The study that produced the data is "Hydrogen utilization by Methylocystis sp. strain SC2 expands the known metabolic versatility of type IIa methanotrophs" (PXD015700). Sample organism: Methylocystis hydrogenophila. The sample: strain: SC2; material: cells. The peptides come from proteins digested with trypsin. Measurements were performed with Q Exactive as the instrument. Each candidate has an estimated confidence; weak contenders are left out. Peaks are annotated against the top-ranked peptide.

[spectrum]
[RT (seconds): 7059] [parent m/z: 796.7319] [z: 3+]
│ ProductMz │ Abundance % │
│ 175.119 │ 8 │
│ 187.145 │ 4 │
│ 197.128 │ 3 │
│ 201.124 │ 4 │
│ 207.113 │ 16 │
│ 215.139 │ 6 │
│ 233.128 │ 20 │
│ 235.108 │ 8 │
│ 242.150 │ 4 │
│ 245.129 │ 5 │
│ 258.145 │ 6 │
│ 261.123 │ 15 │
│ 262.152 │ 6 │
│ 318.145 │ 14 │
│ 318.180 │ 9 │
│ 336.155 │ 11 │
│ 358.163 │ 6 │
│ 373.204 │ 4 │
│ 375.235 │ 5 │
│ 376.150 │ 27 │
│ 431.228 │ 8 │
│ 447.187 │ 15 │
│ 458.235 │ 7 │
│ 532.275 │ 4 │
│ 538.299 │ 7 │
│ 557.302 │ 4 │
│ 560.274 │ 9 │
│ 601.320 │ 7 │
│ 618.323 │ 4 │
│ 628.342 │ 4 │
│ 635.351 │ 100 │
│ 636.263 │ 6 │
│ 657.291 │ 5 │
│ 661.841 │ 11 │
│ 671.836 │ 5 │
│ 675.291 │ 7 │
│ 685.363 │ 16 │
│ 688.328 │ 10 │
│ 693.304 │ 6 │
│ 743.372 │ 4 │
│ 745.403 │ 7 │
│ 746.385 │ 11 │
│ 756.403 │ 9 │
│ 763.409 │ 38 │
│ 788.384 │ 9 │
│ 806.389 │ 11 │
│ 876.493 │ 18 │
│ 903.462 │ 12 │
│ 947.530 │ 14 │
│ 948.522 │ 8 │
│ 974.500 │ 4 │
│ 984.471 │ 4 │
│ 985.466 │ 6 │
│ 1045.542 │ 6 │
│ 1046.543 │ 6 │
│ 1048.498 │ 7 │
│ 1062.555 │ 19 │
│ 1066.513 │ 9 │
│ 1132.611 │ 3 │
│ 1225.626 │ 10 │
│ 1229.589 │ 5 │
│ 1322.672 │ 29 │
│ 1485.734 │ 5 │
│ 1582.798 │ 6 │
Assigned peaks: 175.119 -> y1, 262.152 -> y2, 375.235 -> y3, 538.299 -> y4, 635.351 -> y5, 318.180 -> y5^2+, 763.409 -> y6, 876.493 -> y7, 947.530 -> y8, 1062.555 -> y9, 1225.626 -> y10, 1322.672 -> y11, 661.841 -> y11^2+, 1485.734 -> y12, 743.372 -> y12^2+, 1582.798 -> y13, 235.108 -> b2, 336.155 -> b3, 693.304 -> b6, 806.389 -> b7, 1066.513 -> b9, 618.323 -> y5-17, 745.403 -> y6-18, 746.385 -> y6-17, 373.204 -> y6-18^2+, 1045.542 -> y9-17, 318.145 -> b3-18, 431.228 -> b4-18, 560.274 -> b5-18, 675.291 -> b6-18, 788.384 -> b7-18, 1048.498 -> b9-18, 207.113 -> a2, 187.145 -> TL-28 internal, 197.128 -> TL-18 internal, 201.124 -> LS internal, 215.139 -> TL internal, 233.128 -> PY-28 internal, 242.150 -> LQ internal, 261.123 -> PY internal, 358.163 -> LED internal, 376.150 -> PYD internal, 447.187 -> PYDA internal, 636.263 -> PYPYD internal, 688.328 -> PYDALQ internal, 1046.543 -> y9-17 M+1
Candidates, best first:
#1 SFTLEDLPYPYDALQPYLSR - 0.99
Modified residues: none; Molecular formula: C112H162N24O34; Error: +2.2 ppm; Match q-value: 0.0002; From protein: Superoxide dismutase (EHO51_08555, A0A3G8M5B5); Location: 2-21; Measured neutral mass: 2387.174 Da; Residues the ladder does not order: S1-F2, L4-D6